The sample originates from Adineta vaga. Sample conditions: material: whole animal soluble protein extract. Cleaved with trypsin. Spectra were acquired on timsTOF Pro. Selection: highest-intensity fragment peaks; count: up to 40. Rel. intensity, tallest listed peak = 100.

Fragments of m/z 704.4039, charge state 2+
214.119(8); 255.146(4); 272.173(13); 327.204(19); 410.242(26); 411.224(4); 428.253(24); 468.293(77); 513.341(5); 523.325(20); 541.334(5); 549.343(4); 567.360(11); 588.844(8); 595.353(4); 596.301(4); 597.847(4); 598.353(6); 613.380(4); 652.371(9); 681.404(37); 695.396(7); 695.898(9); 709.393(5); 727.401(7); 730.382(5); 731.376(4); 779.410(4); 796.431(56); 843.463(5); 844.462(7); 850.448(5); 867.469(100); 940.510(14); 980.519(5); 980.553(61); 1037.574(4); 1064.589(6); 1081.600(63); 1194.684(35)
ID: NVITLGNEVPVPR (toss-up, 60%); NVITLGENVPVPR (toss-up, 40%)
The peaks leave doubt about the order of one residue pair.
Fragment annotation for the leading candidate: 214.119 = b2, 255.146 = y2-NH3, 272.173 = y2, 327.204 = b3, 410.242 = b4-H2O, 411.224 = b4-NH3, 428.253 = b4, 468.293 = y4, 513.341 = a5, 523.325 = b5-H2O, 541.334 = b5, 567.360 = y5, 588.844 = y11-H2O 2+, 597.847 = y11 2+, 598.353 = b6, 695.396 = prec-H2O 2+, 695.898 = prec-H2O 2+ 13C, 850.448 = y8-NH3, 867.469 = y8, 940.510 = b9, 980.553 = y9, 1081.600 = y10, 1194.684 = y11